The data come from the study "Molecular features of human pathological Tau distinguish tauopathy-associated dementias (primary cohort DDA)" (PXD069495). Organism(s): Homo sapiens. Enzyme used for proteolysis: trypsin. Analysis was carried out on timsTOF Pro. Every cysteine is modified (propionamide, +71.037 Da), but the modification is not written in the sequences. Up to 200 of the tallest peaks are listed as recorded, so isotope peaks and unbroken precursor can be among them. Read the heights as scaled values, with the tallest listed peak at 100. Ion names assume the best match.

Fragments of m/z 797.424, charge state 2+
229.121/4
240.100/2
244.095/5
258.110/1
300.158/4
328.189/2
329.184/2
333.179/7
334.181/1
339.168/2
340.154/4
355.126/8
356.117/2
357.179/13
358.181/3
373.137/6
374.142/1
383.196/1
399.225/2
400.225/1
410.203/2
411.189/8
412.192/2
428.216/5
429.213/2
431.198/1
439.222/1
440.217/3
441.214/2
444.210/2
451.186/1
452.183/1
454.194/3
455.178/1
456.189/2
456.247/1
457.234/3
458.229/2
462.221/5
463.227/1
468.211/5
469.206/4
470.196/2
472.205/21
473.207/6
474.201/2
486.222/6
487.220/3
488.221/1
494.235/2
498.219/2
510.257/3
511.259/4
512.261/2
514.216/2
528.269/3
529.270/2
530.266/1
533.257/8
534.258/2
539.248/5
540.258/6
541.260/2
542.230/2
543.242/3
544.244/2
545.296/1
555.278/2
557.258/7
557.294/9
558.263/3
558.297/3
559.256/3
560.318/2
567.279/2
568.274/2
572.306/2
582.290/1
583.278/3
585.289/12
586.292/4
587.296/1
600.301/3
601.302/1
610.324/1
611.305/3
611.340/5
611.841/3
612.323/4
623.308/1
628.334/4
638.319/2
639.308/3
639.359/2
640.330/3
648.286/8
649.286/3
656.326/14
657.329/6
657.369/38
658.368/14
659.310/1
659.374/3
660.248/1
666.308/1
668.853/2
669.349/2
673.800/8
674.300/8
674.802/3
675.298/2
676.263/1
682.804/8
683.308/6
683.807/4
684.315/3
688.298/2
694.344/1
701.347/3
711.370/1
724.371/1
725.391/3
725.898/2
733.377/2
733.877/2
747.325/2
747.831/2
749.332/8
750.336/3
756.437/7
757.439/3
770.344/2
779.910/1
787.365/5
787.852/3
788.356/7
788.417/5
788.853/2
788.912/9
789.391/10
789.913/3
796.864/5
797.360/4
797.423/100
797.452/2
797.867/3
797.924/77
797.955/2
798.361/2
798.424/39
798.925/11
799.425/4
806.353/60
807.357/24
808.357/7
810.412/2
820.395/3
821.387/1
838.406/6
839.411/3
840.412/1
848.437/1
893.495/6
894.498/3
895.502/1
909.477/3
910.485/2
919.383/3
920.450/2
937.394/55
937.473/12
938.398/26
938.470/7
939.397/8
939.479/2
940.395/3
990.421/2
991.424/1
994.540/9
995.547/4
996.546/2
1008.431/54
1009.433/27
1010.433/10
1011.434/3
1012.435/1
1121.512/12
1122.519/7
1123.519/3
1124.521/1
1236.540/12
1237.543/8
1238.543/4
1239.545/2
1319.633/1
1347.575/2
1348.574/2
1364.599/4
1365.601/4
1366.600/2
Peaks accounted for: y6 560.32, y7 657.37, y8 756.44, y9 893.50, y10 994.54, y12++ 611.34, y13++ 668.85, y14++ 725.39, b6 600.30, b7 701.35, b8 838.41, b9 937.47, b14 1319.63, b15++ 724.37, b5-H2O 469.21, b6-H2O 582.29, b6-NH3 583.28, b8-H2O 820.40, b8-NH3 821.39, b8-NH3++ 411.19, b9-NH3 920.45, a6 572.31, a8 810.41, a9 909.48, parent-H2O++ 788.42, parent-NH3++ 788.91, parent++ 797.42, NIT internal 329.18, DNIT internal 444.21, LDNI internal 456.25, PGGGNK internal 511.26, PGGGNK internal iso1 512.26, b6 iso1 601.30, y12++ iso1 611.84, y7 iso1 658.37, y7 iso2 659.37, y13++ iso1 669.35, y14++ iso1 725.90, y8 iso1 757.44, parent++ iso1 797.92, parent++ iso2 798.42, parent++ iso3 798.93, b8 iso1 839.41, b8 iso2 840.41, y9 iso1 894.50, y9 iso2 895.50, a9 iso1 910.49, b9 iso1 938.47, b9 iso2 939.48, y10 iso1 995.55, y10 iso2 996.55
Sequence: GSLDNITHVPGGGNKK, 99%
Modifications: none; Chemical formula: C67H112N22O23; Monoisotopic mass: 1592.8271 Da; Explained intensity: 36%; Backbone bonds with an ion: 10 of 15; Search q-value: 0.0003; Protein: Microtubule-associated protein tau (MAPT, P10636); Observed mass: 1592.833 Da